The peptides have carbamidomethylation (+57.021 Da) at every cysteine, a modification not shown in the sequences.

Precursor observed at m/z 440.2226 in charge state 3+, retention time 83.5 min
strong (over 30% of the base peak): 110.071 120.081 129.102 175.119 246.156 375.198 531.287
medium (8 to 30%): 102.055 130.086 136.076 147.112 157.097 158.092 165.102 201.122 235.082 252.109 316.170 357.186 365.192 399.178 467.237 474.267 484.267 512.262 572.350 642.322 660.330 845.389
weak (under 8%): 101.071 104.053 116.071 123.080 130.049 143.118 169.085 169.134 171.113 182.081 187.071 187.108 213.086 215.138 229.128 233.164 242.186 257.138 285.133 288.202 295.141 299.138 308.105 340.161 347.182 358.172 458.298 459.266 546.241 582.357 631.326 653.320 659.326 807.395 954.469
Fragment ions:
y1 175.119
y2 246.156
y3 375.198
y4 474.267
y5 531.287
y6 660.330
y7 807.395
y8 954.469
b3 365.192
b4 512.262
b5 659.326
b7 845.389
y1-NH3 158.092
y2-NH3 229.128
y3-H2O 357.186
y3-NH3 358.172
y6-H2O 642.322
b3-H2O 347.182
a4 484.267
GV-CO internal 129.102
GV internal 157.097
EG internal 187.071
NH internal 252.109
HF-CO internal 257.138
HF internal 285.133
FF internal 295.141
NHF internal 399.178
NHFF internal 546.241
imm. E 102.055
imm. H 110.071
imm. F 120.081
Best hit: LNHFFEGVEAR (99%)
Mods: none | Precursor error: -0.5 ppm | Matched intensity: 75% | Backbone bonds with an ion: 8 of 10 | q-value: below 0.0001 | From protein: Exocyst complex component 1 (Exoc1, Q8R3S6) | Protein positions: 778-788 | Protein's organism: Mus musculus

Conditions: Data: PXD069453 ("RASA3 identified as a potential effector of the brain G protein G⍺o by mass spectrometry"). The sample was prepared from Mus musculus. Sample conditions: material: whole brain lysate immunoprecipitate; treatment: anti-Gαo IP, GTPγS; dose: 100 µM nucleotide; extract: gel plug in-gel tryptic digest. Digestion of the proteins employed trypsin. Spectrometer: Q Exactive Plus.